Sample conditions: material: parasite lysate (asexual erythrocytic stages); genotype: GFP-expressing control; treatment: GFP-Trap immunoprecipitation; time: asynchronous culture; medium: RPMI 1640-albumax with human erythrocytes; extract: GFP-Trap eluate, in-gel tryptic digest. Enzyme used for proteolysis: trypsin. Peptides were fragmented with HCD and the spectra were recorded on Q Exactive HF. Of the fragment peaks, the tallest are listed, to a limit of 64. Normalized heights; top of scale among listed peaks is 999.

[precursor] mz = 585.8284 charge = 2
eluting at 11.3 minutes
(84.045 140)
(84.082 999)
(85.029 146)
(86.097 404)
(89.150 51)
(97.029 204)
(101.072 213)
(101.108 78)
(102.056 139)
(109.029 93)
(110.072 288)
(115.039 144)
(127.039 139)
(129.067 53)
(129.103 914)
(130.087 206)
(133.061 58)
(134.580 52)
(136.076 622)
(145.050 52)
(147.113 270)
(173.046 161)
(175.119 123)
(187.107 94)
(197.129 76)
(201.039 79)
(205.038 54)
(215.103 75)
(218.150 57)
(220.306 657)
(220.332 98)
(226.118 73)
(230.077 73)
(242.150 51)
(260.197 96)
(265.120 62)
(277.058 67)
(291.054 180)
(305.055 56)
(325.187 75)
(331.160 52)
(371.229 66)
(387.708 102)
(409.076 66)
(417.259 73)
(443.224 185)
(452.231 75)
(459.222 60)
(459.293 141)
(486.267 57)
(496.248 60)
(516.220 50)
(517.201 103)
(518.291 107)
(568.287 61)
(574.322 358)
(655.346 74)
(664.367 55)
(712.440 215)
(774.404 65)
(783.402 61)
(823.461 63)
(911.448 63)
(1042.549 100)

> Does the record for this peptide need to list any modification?
No, none to report.

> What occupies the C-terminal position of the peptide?
Lysine (K)

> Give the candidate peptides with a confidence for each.
KSDQPVQQLK
Certainty: 0.99

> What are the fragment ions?
84.045	immonium Q-NH3
84.082	immonium K-NH3
86.097	immonium L/I
101.072	immonium Q
101.108	a1
129.103	y1-H2O
130.087	y1-NH3
147.113	y1
260.197	y2
331.160	b3
371.229	y3-NH3
459.222	b4
655.346	b6
712.440	y6
783.402	b7
823.461	y7-NH3
911.448	b8
1042.549	y9

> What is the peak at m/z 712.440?
m/z 712.440 is y6: the last 6 residues (PVQQLK), charge 1+.

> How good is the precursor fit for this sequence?
The calculated m/z is 585.8275, so the error is +1.5 ppm.